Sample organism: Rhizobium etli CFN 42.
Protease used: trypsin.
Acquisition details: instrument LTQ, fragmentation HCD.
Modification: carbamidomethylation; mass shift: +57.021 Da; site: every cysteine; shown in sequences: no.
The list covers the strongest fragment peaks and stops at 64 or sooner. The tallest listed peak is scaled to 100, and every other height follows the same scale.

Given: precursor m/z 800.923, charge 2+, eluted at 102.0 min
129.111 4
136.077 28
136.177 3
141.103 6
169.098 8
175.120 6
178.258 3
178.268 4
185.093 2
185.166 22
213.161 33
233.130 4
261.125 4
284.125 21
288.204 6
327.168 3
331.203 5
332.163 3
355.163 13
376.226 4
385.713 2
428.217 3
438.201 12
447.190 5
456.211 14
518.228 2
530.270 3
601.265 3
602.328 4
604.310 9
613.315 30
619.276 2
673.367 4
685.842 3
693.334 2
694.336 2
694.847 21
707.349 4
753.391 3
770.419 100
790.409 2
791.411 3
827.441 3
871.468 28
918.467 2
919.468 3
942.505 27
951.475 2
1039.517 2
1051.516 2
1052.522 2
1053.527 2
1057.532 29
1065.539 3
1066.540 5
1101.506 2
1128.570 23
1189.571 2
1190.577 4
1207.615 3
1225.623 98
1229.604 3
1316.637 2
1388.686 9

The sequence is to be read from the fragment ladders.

A precursor at m/z 800.923 with charge 2+ means a neutral mass of 1599.831 Da.

Take water plus a proton (19.018) as the start and read the y series from the C-terminus:
y1 175.120: +156.102 = R
y2 288.204: +113.084 = L/I
y? 602.328: +314.124 = possibly Q + W
y? 673.367: +71.039 = A
y? 770.419: +97.052 = P
y? 871.468: +101.049 = T
y? 942.505: +71.037 = A
y? 1057.532: +115.027 = D
y? 1128.570: +71.038 = A
y? 1225.623: +97.053 = P
y? 1388.686: +163.063 = Y
Spacing between the final y ion and MH+: 212.15 = possibly L/I + V

Take a proton (1.007) as the start and read the b series from the N-terminus:
b2 213.161: +212.154 = possibly L/I + V
b3 376.226: +163.065 = Y

The steps fix [212.154 Da]YPADATPA[314.124 Da]LR, where a mass stands for residues that they leave open. L is written for L/I.

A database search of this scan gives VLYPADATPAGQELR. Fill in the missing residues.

VL accounts for the 212.154 gap (calc. 212.152).
GQE accounts for the 314.124 gap (calc. 314.123).
Calculated mass 1599.826 Da; observed 1599.831 Da.

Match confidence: 99%
Matched peaks: 136.077 imm(Y), 141.103 internal-PA-CO, 169.098 internal-PA, 175.120 y1, 185.166 a2, 213.161 b2, 233.130 internal-YP-CO, 261.125 internal-YP, 284.125 internal-PAD, 288.204 y2, 327.168 internal-TPAG, 332.163 internal-YPA, 355.163 internal-PADA, 376.226 b3, 385.713 y7(2+), 428.217 internal-GQEL, 447.190 internal-YPAD, 456.211 internal-PADAT, 602.328 y5, 604.310 y12-H2O(2+), 613.315 y12(2+), 673.367 y6, 685.842 y13-H2O(2+), 694.847 y13(2+), 753.391 y7-NH3, 770.419 y7, 871.468 y8, 942.505 y9, 1039.517 y10-H2O, 1057.532 y10, 1128.570 y11, 1207.615 y12-H2O, 1225.623 y12, 1388.686 y13